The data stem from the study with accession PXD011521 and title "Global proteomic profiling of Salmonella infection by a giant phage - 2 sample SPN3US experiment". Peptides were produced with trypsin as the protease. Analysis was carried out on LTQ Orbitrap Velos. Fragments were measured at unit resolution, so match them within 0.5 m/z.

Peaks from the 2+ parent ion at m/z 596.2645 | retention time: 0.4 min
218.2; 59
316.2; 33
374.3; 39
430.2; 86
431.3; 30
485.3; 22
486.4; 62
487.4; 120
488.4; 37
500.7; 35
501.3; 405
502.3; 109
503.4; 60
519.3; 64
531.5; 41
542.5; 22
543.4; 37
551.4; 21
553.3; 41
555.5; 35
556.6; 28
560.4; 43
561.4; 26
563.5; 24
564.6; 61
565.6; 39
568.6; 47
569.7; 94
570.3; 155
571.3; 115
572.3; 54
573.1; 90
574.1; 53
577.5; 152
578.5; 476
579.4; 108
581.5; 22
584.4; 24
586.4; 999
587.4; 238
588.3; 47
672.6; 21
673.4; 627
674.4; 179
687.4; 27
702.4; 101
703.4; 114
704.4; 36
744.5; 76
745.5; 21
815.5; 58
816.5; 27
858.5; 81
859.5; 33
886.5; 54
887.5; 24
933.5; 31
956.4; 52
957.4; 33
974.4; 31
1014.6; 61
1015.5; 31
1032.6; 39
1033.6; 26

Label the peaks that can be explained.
[(218.2, "y2"), (374.3, "y4"), (586.4, "y6"), (673.4, "y7"), (744.5, "y8"), (858.5, "y9"), (519.3, "b5"), (703.4, "b7"), (974.4, "b10"), (316.2, "b3-H2O"), (430.2, "b4-H2O"), (501.3, "b5-H2O"), (956.4, "b10-H2O"), (674.4, "y7 isotope"), (704.4, "b7 isotope"), (745.5, "y8 isotope"), (859.5, "y9 isotope")]

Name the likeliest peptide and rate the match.
EGM[Oxidation]NASPDGVAK (confidence 99%)